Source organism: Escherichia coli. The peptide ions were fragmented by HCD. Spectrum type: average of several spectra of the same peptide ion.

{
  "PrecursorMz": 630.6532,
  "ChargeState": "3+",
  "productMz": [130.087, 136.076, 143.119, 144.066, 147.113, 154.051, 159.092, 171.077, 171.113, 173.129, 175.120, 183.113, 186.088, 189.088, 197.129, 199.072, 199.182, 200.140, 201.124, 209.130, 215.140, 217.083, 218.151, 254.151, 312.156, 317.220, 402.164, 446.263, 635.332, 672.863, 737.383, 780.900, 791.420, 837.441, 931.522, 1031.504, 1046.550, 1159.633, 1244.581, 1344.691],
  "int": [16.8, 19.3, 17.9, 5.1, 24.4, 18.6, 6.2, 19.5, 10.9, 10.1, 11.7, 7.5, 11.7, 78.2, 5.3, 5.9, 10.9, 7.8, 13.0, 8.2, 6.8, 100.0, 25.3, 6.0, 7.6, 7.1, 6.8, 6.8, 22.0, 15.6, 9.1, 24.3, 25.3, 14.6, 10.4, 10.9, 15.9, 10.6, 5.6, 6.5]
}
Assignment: SELSEGQIDTLRDEVAK
P(correct): 99%
Mods: none | Elemental formula: C78H132N22O32 | Calculated monoisotopic mass: 1888.9378 Da | Intensity explained: 70% | Bonds covered: 11 of 16 | From protein: Small ribosomal subunit protein uS13 (rpsM, P0A7S9) | Residues: 46-62 | Order taken from the database: S1-E2, G6-Q7, T10-D13
What each peak is: 130.087 y1-NH3; 143.119 VA-CO internal; 147.113 y1; 171.113 VA internal; 186.088 GQ internal; 189.088 a2; 197.129 TL-H2O internal; 199.072 b2-H2O; 200.140 y2-H2O; 201.124 y2-NH3; 215.140 TL internal; 217.083 b2; 218.151 y2; 312.156 b3-H2O; 317.220 y3; 402.164 SEGQ internal; 446.263 y4; 672.863 y12(2+); 737.383 y13(2+); 780.900 y14(2+); 837.441 y15(2+); 931.522 y8; 1046.550 y9; 1159.633 y10